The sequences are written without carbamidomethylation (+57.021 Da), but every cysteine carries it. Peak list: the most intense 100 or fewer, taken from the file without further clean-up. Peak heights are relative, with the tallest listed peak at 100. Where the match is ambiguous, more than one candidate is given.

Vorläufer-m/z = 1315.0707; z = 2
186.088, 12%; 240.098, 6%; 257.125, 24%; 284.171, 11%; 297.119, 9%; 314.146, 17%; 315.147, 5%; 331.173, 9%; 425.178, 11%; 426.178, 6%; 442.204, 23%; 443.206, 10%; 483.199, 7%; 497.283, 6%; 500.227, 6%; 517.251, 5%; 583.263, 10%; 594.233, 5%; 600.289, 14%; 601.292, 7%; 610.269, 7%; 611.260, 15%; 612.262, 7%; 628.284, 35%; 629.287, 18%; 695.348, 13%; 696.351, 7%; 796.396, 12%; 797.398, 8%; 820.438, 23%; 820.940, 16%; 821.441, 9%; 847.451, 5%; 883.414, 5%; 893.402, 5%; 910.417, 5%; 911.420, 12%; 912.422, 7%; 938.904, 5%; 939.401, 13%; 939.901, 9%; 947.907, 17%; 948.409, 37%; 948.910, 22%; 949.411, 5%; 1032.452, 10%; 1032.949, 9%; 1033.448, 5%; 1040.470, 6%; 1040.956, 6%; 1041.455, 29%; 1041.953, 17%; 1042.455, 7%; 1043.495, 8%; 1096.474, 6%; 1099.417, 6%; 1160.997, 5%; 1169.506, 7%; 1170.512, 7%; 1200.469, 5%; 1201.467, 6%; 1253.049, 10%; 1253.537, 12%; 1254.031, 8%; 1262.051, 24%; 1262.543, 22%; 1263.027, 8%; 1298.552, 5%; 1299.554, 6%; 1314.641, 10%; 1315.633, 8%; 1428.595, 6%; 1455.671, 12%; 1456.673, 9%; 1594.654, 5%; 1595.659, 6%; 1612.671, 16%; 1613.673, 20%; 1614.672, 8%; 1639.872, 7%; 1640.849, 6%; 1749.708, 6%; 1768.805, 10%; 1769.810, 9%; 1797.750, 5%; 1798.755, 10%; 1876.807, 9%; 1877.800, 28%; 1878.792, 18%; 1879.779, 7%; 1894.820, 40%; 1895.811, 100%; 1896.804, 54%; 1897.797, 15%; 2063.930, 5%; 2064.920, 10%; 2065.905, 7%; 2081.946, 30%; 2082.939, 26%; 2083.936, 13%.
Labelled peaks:
m/z 284.171: y2 +HK
m/z 497.283: y4 +NV
m/z 186.088: b2 +GQ
m/z 314.146: b3 +Q
m/z 442.204: b4 +Q
m/z 628.284: b5 +W
m/z 695.348: y6-18
m/z 297.119: b3-17
m/z 425.178: b4-17
m/z 610.269: b5-18
m/z 611.260: b5-17
m/z 600.289: a5
m/z 315.147: b3 M+1
m/z 426.178: b4-17 M+1
m/z 443.206: b4 M+1
m/z 601.292: a5 M+1
m/z 612.262: b5-17 M+1
m/z 629.287: b5 M+1
m/z 696.351: y6-18 M+1
Leading candidate: GQQQWRGQGQEEEEDMSENVHK, 90%
Chemical formula: C106H161N35O42S | Protein match: Cupin type-1 domain-containing protein (C24_LOCUS13556, A0A5S9XEM8) | Position in protein: 355-376 | Neutral mass: 2628.127 Da | Order not shown by the fragments: G1-Q2, R6-E18, N19-V20, H21-K22

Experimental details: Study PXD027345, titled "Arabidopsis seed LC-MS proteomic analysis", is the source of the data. The sample was obtained from Arabidopsis thaliana. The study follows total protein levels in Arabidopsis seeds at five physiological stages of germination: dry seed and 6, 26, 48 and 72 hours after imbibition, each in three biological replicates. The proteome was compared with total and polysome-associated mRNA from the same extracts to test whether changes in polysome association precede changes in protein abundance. Freeze-dried seeds extracted in Tris/sucrose/KCl/MgCl2 buffer with cycloheximide and chloramphenicol; chloroform/methanol precipitation; tryptic digest; Oasis HLB SPE cleanup; nanoAcquity 2-D UPLC coupled to Q Exactive HF. Recorded for this sample: strain: Columbia-0; material: germinating seeds; genotype: wild type; extract: total protein, chloroform/methanol precipitation, tryptic digest. The sample was digested using trypsin. How were the spectra acquired? On Q Exactive HF, using HCD.